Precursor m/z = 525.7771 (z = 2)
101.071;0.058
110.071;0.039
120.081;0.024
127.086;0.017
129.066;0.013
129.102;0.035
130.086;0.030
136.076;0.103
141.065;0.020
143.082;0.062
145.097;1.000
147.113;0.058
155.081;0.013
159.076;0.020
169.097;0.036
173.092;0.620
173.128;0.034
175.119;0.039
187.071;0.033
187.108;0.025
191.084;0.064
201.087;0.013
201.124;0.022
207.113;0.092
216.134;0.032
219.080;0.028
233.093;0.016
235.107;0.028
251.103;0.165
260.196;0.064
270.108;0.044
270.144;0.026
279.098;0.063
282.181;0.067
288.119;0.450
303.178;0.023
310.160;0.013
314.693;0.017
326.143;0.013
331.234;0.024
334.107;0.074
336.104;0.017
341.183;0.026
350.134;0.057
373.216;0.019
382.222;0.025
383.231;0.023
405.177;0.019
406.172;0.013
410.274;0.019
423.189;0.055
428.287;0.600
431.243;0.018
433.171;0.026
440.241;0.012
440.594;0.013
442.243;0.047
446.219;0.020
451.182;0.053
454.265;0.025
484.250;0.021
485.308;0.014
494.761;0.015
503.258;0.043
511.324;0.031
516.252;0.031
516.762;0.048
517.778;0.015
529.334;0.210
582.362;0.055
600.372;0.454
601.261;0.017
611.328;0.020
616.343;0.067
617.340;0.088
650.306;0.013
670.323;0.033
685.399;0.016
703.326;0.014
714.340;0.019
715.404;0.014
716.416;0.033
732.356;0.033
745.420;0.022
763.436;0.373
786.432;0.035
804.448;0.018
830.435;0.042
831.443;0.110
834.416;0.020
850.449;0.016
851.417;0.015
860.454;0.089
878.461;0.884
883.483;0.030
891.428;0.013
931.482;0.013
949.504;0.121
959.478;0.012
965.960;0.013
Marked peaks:
| m/z | ion |
|---|---|
| 147.113 | y_1 +K |
| 260.196 | y_2 +L |
| 331.234 | y_3 +A |
| 428.287 | y_4 +P |
| 529.334 | y_5 +T |
| 600.372 | y_6 +A |
| 763.436 | y_7 +Y |
| 382.222 | y_7^2 |
| 878.461 | y_8 +D |
| 949.504 | y_9 +A |
| 173.092 | b_2 +TA |
| 288.119 | b_3 +D |
| 451.182 | b_4 +Y |
| 129.102 | y_1-H2O |
| 130.086 | y_1-NH3 |
| 410.274 | y_4-H2O |
| 511.324 | y_5-H2O |
| 582.362 | y_6-H2O |
| 745.420 | y_7-H2O |
| 373.216 | y_7-H2O^2 |
| 860.454 | y_8-H2O |
| 931.482 | y_9-H2O |
| 155.081 | b_2-H2O |
| 270.108 | b_3-H2O |
| 433.171 | b_4-H2O |
| 145.097 | a_2 |
| 423.189 | a_4 |
| 159.076 | AD-CO internal |
| 169.097 | PA internal |
| 187.071 | AD internal |
| 207.113 | YA-CO internal |
| 235.107 | YA internal |
| 251.103 | DY-CO internal |
| 270.144 | ATP internal |
| 279.098 | DY internal |
| 282.181 | PAL internal |
| 341.183 | ATPA internal |
| 350.134 | ADY internal |
| 383.231 | TPAL internal |
| 136.076 | immonium Y |
Candidates, best first:
1. TADYATPALK (prob. 0.99)
Precursor mass error: +0.3 ppm
Share of listed intensity explained: 78%
Precursor neutral mass: 1049.540 Da

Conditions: Sample details: run type: standard. Precursors were fragmented using HCD. Sample: chemically synthesised peptides.